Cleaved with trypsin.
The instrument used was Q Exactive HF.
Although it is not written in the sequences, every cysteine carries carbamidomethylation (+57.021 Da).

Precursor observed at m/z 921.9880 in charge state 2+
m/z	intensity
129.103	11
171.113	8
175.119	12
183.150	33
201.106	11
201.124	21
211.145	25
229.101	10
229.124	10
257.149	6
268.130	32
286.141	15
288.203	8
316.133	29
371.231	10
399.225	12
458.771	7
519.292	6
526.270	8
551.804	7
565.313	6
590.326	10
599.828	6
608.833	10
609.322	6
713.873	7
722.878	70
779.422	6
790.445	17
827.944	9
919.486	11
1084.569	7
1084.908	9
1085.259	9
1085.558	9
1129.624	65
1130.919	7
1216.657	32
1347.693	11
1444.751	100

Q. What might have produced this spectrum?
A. STPLPMSPLESLASSAVR - confident, 99%

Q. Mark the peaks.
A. [(171.113, "internal AV"), (175.119, "y1+"), (183.150, "internal PL-CO"), (201.106, "internal PM-CO"), (201.124, "internal SL"), (211.145, "internal PL"), (229.101, "internal PM"), (268.130, "b3-H2O+"), (286.141, "b3+"), (316.133, "internal PMS"), (371.231, "a4+"), (399.225, "b4+"), (519.292, "y5+"), (526.270, "internal PLPMS"), (565.313, "y11++"), (590.326, "y6+"), (599.828, "y12-H2O++"), (608.833, "y12++"), (713.873, "y14-H2O++"), (722.878, "y14++"), (779.422, "y15++"), (790.445, "y8+"), (827.944, "y16++"), (919.486, "y9+"), (1129.624, "y11+"), (1216.657, "y12+"), (1347.693, "y13+"), (1444.751, "y14+")]

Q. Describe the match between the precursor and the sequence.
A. The expected m/z is 921.9851, making the error +3.1 ppm.